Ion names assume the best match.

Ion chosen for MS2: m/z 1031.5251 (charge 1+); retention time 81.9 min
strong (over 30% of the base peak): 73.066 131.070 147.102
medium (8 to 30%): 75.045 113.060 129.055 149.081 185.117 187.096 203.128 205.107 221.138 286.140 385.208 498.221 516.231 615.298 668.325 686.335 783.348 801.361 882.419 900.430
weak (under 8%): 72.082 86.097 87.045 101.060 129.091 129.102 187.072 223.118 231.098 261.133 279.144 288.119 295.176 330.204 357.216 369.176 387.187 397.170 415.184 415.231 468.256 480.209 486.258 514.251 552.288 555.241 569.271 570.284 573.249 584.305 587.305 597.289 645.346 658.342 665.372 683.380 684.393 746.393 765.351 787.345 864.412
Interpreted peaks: 645.346 y6 | 746.393 y7 +T | 187.072 b2 +GE | 286.140 b3 +V | 387.187 b4 +T | 516.231 b5 +E | 573.249 b6 +G | 686.335 b7 +L | 801.361 b8 +D | 900.430 b9 +V | 498.221 b5-H2O | 555.241 b6-H2O | 668.325 b7-H2O | 783.348 b8-H2O | 882.419 b9-H2O | 658.342 a7 | 288.119 internal-TEG | 385.208 internal-GLDV | 415.184 internal-EGLD | 72.082 immonium V | 86.097 immonium L/I
Top candidate: GEVTEGLDVL, very strong, 99%
Modified residues: none
Theoretical neutral mass: 1030.5183 Da
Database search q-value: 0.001
Species: Homo sapiens
Neutral mass: 1030.518 Da
Order not shown by the fragments: G1-E2

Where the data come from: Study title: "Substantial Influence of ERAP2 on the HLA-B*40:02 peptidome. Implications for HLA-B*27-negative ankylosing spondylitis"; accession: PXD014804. The material is from Homo sapiens. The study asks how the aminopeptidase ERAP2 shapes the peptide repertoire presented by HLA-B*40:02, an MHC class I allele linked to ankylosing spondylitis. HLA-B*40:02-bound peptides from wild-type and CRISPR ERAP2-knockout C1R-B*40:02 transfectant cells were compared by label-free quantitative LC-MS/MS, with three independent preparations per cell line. Sample details: strain: HMy2.C1R transfected with HLA-B*40:02; material: B lymphoblastoid cells; extract: HLA class I-bound peptides (W6/32 immunoaffinity, acid elution). Proteolytic digestion was not part of the sample preparation. The spectra come from Q Exactive, and fragmentation was by HCD.